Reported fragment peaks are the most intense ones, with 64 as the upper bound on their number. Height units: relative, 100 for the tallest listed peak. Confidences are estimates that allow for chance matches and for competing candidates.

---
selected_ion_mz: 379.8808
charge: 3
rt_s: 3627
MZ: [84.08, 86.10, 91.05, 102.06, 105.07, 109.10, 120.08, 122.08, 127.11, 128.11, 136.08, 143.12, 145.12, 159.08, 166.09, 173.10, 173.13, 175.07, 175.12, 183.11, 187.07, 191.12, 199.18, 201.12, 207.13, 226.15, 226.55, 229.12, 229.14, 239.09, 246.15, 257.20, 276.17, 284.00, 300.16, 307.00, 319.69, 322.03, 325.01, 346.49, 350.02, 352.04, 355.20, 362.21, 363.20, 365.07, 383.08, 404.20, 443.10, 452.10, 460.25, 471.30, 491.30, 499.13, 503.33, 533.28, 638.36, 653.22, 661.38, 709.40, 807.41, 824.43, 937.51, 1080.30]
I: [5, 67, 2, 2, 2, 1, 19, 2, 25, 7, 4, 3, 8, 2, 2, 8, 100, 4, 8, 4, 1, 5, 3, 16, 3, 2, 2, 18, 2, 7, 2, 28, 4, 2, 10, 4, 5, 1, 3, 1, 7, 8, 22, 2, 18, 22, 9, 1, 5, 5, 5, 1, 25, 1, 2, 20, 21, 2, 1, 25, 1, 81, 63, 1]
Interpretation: SIIDAFKSTR
Reliability: confident, 99%
PTMs: none; Molecular formula: C50H84N14O16; Theoretical neutral mass: 1136.6190 Da; Precursor error: +1.4 ppm; Explained intensity: 70%; Bonds covered: 8 of 9; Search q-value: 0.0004; Protein's organism: Homo sapiens; Precursor neutral mass: 1136.621 Da
Assigned peaks: 173.13 a2 | 824.43 y7 | 86.10 imm L/I | 937.51 y8 | 709.40 y6 | 491.30 y4 | 355.20 y6^2 | 638.36 y5 | 120.08 imm F | 229.12 int. ID | 363.20 y3 | 201.12 b2 | 300.16 int. IDA | 175.12 y1 | 84.08 imm K-NH3 | 460.25 y8-H2O^2 | 319.69 y5^2 | 183.11 b2-H2O | 276.17 y2 | 159.08 int. DA-CO | 246.15 y4^2 | 187.07 int. DA | 807.41 y7-NH3 | 404.20 y7-NH3^2

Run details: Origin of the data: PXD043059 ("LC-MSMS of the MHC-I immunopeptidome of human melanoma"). This one is from Homo sapiens. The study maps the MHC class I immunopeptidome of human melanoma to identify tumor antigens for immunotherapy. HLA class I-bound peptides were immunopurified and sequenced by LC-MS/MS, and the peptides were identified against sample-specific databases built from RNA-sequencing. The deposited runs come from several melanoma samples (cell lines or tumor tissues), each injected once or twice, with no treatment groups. Sample conditions: extract: MHC class I immunoprecipitated peptides. The peptides went into the measurement without being digested by a protease. Source instrument: orbitrap.